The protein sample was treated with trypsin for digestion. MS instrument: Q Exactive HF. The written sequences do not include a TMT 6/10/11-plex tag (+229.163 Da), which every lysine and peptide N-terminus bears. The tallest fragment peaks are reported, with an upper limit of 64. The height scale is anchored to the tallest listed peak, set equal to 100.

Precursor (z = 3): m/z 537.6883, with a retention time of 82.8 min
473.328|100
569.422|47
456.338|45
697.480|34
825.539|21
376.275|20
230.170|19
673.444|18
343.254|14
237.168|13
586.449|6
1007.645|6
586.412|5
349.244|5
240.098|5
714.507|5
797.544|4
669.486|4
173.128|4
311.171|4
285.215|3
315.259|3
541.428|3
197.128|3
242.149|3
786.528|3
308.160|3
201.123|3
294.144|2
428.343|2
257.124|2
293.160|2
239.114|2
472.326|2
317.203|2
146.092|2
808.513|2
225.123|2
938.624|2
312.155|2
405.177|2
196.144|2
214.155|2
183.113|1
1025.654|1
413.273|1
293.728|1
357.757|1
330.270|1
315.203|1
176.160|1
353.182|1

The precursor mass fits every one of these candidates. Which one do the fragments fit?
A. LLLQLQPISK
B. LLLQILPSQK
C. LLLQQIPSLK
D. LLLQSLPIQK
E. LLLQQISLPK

Pick E, LLLQQISLPK.

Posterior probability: 0.99
Identified fragments: y1 376.28 | y2 473.33 | y2++ 237.17 | y3 586.41 | y4 673.44 | y5 786.53 | b1 343.25 | b2 456.34 | b3 569.42 | b4 697.48 | b5 825.54 | b6 938.62 | b7 1025.65 | b5-NH3 808.51 | b7-H2O 1007.65 | a1 315.26 | a2 428.34 | a3 541.43 | a4 669.49 | a5 797.54 | IS-CO internal 173.13 | IS-H2O internal 183.11 | IS internal 201.12 | LQ-CO internal 214.16 | LQ internal 242.15 | QQ internal 257.12 | whole tag 230.17